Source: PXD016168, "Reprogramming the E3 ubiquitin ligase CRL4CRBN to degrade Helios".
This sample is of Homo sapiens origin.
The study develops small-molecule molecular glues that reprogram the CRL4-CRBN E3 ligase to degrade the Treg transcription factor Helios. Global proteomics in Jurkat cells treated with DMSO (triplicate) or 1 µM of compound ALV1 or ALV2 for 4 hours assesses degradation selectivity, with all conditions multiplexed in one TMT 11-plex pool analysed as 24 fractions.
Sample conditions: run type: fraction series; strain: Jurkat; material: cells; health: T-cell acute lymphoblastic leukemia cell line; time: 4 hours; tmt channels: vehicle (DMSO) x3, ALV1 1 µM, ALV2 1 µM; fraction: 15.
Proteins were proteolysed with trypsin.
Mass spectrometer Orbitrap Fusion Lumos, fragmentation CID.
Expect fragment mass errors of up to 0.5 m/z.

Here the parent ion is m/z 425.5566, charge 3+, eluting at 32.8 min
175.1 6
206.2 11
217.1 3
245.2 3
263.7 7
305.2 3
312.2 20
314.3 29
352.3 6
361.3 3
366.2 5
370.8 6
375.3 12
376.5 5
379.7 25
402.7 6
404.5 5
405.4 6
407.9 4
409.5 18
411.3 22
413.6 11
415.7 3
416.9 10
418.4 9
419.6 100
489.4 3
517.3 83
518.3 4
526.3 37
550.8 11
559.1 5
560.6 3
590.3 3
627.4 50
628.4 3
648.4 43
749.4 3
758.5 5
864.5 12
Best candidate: [TMT6plex]-MGVMTDVHR [near certain, 99%]
Formula: C50[13C]4H92N15[15N]O15S2; Theoretical neutral mass: 1273.6474 Da; Explained intensity: 84%; Cleavages seen: 8 of 8; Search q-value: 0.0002; Source protein: Non-structural maintenance of chromosomes element 1 homolog (NSMCE1, Q8WV22); Protein's organism: Homo sapiens; Neutral mass: 1273.648 Da; Stretches of unproven order: none
Peaks accounted for:
* 175.1 = y1
* 206.2 = y3++
* 263.7 = y4++
* 312.2 = y2
* 314.3 = y5++
* 361.3 = b1
* 366.2 = b5-H2O++
* 370.8 = y6-H2O++
* 375.3 = b5++
* 379.7 = y6++
* 411.3 = y3
* 418.4 = b2
* 419.6 = precursor-H2O+++
* 489.4 = a3
* 517.3 = b3
* 518.3 = b3 M+1
* 526.3 = y4
* 550.8 = b8++
* 627.4 = y5
* 628.4 = y5 M+1
* 648.4 = b4
* 749.4 = b5
* 758.5 = y6
* 864.5 = b6